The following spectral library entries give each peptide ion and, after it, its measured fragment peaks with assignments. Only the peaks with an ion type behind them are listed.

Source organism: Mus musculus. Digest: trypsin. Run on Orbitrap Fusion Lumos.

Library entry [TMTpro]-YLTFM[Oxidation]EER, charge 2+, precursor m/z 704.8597
120.081; 19% imm F
136.076; 9% imm Y
158.093; 18% y1-NH3
175.119; 100% y1
287.136; 13% y2-NH3
304.162; 98% y2
305.215; 38% whole tag
415.194; 32% y3-H2O
433.205; 14% y3
440.284; 36% a1
468.279; 60% b1
516.242; 12% y4-CH4SO
581.362; 39% b2
663.314; 11% y5-CH4SO
664.401; 17% b3-H2O
682.411; 54% b3
695.858; 8% parent-H2O++
764.359; 20% y6-CH4SO
801.484; 55% a4
811.467; 9% b4-H2O
829.480; 30% b4
877.442; 32% y7-CH4SO
912.520; 19% b5-CH4SO
1041.553; 24% b6-CH4SO
Assignment confidence: almost certain

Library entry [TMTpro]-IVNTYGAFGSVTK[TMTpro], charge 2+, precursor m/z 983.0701
305.214; 44% whole tag
390.304; 36% a1
418.298; 100% b1
451.319; 43% y1
517.367; 42% b2
552.366; 41% y2
631.409; 37% b3
732.455; 20% b4
795.490; 21% y5
942.564; 14% y6
1070.607; 18% y8
Assignment confidence: almost certain

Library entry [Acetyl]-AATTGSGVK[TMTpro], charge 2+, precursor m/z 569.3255
157.097; 2% a2
159.076; 2% int. TG
175.107; 2% int. TT-CO
185.092; 32% b2
203.102; 4% int. TT
246.108; 2% int. TGS
258.144; 4% a3
268.128; 34% b3-H2O
286.139; 19% b3
305.214; 6% whole tag
367.230; 2% y5-H2O++
369.176; 30% b4-H2O
417.753; 5% y6-H2O++
426.197; 21% b5-H2O
444.208; 3% b5
451.319; 100% y1
503.798; 2% y8-H2O++
513.230; 4% b6-H2O
550.386; 19% y2
607.408; 37% y3
676.430; 2% y4-H2O
694.440; 23% y4
733.450; 6% y5-H2O
834.498; 3% y6-H2O
852.508; 14% y6
Assignment confidence: almost certain